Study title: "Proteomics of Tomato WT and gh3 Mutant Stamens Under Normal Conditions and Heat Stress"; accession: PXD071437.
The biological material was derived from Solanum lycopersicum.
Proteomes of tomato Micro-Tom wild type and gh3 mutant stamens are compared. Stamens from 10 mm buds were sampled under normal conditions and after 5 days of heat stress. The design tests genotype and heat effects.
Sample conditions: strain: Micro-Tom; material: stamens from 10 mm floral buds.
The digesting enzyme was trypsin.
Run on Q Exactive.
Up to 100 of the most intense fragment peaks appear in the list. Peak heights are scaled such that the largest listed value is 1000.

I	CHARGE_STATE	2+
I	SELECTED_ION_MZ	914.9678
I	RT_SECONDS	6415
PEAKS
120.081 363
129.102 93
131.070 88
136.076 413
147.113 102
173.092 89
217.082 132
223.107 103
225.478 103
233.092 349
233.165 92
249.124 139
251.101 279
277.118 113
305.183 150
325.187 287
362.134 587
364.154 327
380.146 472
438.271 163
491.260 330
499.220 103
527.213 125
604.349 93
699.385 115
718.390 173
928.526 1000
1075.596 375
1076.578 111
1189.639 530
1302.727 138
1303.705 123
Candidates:
  YSEFINFPINLWASK [0.99]
Modifications: none | Elemental formula: C89H125N19O23 | Matched intensity: 91% | Backbone bonds with an ion: 11 of 14 | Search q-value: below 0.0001 | Protein's organism: Solanum lycopersicum | Residues the ladder does not order: Y1-S2, P8-I9, A13-S14
Fragment annotation: 147.113: y1; 305.183: y3; 491.260: y4; 604.349: y5; 718.390: y6; 928.526: y8; 1075.596: y9; 1189.639: y10; 1302.727: y11; 251.101: b2; 380.146: b3; 527.213: b4; 129.102: y1-H2O; 233.092: b2-H2O; 362.134: b3-H2O; 223.107: a2; 499.220: a4; 217.082: int. SE; 249.124: int. EF-CO; 277.118: int. EF; 325.187: int. PIN; 364.154: int. SEF; 438.271: int. PINL; 120.081: imm(F); 136.076: imm(Y)